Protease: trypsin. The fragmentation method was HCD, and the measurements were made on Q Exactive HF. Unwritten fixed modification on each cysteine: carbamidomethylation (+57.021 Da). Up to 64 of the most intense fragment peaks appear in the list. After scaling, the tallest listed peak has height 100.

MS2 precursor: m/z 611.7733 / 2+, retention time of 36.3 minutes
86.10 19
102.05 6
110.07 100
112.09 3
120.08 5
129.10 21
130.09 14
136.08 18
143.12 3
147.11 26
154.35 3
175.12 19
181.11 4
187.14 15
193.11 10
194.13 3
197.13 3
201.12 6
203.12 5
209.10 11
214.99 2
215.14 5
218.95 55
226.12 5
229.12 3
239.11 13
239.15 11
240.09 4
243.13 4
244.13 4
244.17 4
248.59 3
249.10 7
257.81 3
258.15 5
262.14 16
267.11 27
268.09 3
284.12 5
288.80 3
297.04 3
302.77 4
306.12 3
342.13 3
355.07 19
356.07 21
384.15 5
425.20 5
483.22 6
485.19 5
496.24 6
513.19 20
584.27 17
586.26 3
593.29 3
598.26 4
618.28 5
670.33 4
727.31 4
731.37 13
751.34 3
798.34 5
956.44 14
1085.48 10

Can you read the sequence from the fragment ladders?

Charge 2+ and m/z 611.7733 put the neutral mass of the precursor at 1221.532 Da.

From the C-terminus, the y series, with water plus one proton (19.018) as its origin:
y1 147.11: +128.09 = K
y2 262.14: +115.03 = D
y3 425.20: +163.06 = Y
y4 496.24: +71.04 = A
y 956.44: +460.20 = a stretch that the mass alone does not identify
y 1085.48: +129.04 = E
Gap from the last y ion to MH+: 137.06 = H

b series, reading in from the N-terminus, initial value a proton (1.007):
b2 267.11: +266.10 = a mass that would fit E + H
b 598.26: +331.15 = a stretch that the mass alone does not identify
b 727.31: +129.05 = E
b 798.34: +71.03 = A
Last b ion to whole peptide (MH+, less water): 406.19 = a stretch that the mass alone does not identify

These singly charged ions give only part of the sequence: HE(331.15 Da)EAYDK.

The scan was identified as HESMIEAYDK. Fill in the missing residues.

- SMI: calculated 331.157, observed 331.15
Whole peptide: calculated 1221.534 Da, measured 1221.532.

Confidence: 99%
Peak annotations:
147.11 y1 +K
262.14 y2 +D
425.20 y3 +Y
496.24 y4 +A
956.44 y8
1085.48 y9 +E
267.11 b2 +HE
598.26 b5 +SMI
727.31 b6 +E
798.34 b7 +A
129.10 y1-H2O
130.09 y1-NH3
244.13 y2-H2O
249.10 b2-H2O
239.11 a2
215.14 int(IE-CO)
243.13 int(IE)
86.10 imm L/I
102.05 imm E
110.07 imm H
136.08 imm Y